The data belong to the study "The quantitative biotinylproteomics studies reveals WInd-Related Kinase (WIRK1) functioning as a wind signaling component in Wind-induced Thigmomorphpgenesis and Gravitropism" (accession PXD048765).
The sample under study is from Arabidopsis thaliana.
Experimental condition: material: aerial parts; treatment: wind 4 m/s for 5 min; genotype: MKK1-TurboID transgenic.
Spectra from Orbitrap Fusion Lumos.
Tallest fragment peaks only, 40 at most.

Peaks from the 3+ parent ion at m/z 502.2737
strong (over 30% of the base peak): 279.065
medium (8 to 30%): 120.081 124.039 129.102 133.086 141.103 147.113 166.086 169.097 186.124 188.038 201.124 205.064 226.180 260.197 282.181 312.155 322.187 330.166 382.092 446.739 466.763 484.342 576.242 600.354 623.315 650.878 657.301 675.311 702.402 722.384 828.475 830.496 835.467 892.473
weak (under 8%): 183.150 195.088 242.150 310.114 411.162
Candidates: no confident match